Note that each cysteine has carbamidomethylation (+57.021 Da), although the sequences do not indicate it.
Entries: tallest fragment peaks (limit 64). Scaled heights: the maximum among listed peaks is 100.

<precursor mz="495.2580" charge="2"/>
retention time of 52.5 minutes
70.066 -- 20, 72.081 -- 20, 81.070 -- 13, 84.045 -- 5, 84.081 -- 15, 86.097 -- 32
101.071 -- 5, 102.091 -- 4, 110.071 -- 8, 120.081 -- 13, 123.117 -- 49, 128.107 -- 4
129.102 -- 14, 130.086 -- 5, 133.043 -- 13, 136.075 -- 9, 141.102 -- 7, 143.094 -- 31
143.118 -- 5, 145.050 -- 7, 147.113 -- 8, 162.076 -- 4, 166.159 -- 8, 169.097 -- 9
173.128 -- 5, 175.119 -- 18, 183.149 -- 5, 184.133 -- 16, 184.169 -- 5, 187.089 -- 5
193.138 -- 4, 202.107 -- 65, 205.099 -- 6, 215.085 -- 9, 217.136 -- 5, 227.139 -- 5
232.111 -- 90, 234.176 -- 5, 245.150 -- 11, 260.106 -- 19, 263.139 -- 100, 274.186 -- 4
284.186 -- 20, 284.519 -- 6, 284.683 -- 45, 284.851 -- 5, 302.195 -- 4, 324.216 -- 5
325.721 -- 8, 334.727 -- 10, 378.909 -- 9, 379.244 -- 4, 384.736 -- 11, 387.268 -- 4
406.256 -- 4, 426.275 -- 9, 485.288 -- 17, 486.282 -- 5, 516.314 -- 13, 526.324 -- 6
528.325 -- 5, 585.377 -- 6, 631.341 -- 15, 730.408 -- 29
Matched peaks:
175.119 y1 +R
274.186 y2 +V
387.268 y3 +L
516.314 y4 +E
631.341 y5 +D
730.408 y6 +V
260.106 b2 +CV
133.043 a1
232.111 a2
72.081 imm. V
84.045 imm. E-H2O
86.097 imm. L/I
Best hit: CVVDELVR
Confidence in the match: 99%
Elemental formula: C41H72N12O14S
Precursor mass error: +0.3 ppm
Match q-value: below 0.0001
Species: Mus musculus
Observed mass: 988.501 Da
Residues the ladder does not order: C1-V2

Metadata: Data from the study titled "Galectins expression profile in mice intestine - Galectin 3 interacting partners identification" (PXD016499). Species sampled: Mus musculus. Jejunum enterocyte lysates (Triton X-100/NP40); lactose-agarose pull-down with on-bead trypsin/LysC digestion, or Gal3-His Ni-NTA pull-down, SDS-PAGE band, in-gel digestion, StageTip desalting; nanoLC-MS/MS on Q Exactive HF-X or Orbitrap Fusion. Experimental condition: strain: C57BL/6; material: jejunum enterocytes. Digest: trypsin. Method used for fragmentation: HCD.